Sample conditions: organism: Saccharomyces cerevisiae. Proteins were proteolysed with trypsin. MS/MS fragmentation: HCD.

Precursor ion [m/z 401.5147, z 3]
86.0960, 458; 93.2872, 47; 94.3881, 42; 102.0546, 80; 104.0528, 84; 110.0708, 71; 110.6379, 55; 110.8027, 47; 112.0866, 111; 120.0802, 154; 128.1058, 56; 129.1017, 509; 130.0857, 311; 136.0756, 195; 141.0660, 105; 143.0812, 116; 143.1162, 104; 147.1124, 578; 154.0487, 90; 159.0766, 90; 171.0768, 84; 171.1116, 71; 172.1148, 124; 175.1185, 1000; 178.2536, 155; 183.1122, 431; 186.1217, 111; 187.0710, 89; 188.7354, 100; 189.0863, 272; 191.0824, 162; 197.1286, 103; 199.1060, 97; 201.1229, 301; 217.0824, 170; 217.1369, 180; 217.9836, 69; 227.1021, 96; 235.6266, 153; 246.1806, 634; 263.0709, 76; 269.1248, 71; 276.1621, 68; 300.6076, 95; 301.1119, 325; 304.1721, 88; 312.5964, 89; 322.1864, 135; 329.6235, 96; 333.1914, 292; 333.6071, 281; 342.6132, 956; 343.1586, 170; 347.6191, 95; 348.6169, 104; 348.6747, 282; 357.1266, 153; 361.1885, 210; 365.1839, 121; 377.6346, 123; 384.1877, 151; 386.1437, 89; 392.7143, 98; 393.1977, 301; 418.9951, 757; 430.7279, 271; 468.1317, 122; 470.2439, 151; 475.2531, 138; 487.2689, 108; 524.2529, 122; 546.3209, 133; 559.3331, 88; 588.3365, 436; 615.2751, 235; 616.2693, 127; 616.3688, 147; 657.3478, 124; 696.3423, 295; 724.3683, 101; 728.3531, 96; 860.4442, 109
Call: MIM[+15.9949]DPEHGTR, probability 55% or M[+15.9949]IMDPEHGTR, probability 40%
The peaks do not settle the modification site.
Observed mass: 1201.522 Da
Annotation for the leading candidate:
  175.12 y1+ +R
  276.16 y2+ +T
  333.19 y3+ +G
  470.24 y4+ +H
  235.63 y4++
  696.34 y6+ +PE
  348.67 y6++
  217.14 a2+
  86.10 immonium L/I
  102.05 immonium E
  104.05 immonium M
  110.07 immonium H
  112.09 immonium R-NH3